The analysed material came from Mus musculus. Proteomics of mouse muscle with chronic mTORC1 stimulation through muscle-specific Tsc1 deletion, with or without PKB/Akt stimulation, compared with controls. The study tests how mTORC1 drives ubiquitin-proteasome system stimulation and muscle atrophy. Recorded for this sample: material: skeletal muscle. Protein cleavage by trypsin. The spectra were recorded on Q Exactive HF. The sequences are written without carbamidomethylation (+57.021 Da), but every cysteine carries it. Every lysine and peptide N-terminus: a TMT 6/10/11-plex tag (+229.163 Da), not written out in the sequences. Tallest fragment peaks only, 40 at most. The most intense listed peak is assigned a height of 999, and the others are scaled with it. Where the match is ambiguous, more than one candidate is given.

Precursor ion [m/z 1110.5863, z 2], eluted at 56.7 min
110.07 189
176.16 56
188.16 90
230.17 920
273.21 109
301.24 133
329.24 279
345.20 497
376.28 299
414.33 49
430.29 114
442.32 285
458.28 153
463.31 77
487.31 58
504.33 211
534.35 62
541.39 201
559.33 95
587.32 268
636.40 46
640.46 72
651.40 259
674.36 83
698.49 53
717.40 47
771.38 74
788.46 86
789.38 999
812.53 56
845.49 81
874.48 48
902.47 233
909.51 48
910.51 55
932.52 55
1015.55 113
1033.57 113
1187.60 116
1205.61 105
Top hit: DLESDIIGDTSGHFQK
Probability: 99%
Elemental formula: C91[13C]8H156N22[15N]2O33 | Precursor error: +4.7 ppm | Intensity explained: 75% | Backbone bonds with an ion: 14 of 15 | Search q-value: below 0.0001 | Order not fixed by the main ion series: G8-D9
Interpreted peaks:
110.07 189 imm. H
176.16 56 n/a
188.16 90 n/a
230.17 920 tag ion
273.21 109 n/a
301.24 133 n/a
329.24 279 n/a
345.20 497 b1
376.28 299 y1
414.33 49 n/a
430.29 114 a2
442.32 285 n/a
458.28 153 b2
463.31 77 n/a
487.31 58 y2-NH3
504.33 211 y2
534.35 62 n/a
541.39 201 n/a
559.33 95 a3
587.32 268 b3
636.40 46 n/a
640.46 72 n/a
651.40 259 y3
674.36 83 b4
698.49 53 n/a
717.40 47 n/a
771.38 74 b5-H2O
788.46 86 y4
789.38 999 b5
812.53 56 n/a
845.49 81 y5
874.48 48 a6
902.47 233 b6
909.51 48 n/a
910.51 55 n/a
932.52 55 y6
1015.55 113 b7
1033.57 113 y7
1187.60 116 b9
1205.61 105 y9